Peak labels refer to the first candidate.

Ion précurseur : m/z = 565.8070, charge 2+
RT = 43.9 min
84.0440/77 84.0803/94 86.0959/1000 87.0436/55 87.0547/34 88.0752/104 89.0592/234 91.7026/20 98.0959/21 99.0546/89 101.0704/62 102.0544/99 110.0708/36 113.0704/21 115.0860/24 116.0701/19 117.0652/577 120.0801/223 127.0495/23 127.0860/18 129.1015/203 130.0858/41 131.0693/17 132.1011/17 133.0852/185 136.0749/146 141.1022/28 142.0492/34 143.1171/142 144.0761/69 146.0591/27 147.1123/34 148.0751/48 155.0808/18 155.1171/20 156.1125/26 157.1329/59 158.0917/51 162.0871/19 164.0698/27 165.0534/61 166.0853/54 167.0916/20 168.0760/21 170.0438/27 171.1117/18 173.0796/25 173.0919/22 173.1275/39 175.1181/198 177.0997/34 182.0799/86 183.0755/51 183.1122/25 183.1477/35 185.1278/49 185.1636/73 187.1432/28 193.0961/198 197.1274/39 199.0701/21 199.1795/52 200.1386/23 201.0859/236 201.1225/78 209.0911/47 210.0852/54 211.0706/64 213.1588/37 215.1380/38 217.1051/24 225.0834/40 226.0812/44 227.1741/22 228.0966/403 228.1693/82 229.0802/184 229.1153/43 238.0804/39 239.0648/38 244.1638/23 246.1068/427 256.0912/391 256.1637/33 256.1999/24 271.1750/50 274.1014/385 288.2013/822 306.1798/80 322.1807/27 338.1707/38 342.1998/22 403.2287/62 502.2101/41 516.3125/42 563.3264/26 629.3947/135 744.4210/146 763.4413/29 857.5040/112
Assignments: y1 (175.12), y2 (288.20), y3 (403.23), y4 (516.31), y5 (629.39), y6 (744.42), y7 (857.50), b2 (274.10), b4 (502.21), y1-NH3 (158.09), y2-NH3 (271.18), b2-H2O (256.09), a1 (117.07), a2 (246.11), int(LL-CO) (199.18), int(ID-CO) (201.12), int(LL) (227.17), int(ID) (229.12), int(IDL) (342.20), imm. E-H2O (84.04), imm. L/I (86.10), imm. E (102.05)
Peptide matches: {"(cam)-SEIDLLDIR": "75%"}
Measured neutral mass: 1129.599 Da

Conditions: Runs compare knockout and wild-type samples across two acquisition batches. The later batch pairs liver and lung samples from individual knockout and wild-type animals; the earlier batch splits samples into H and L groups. Proteins were subjected to digestion with trypsin. Fragmentation used: HCD.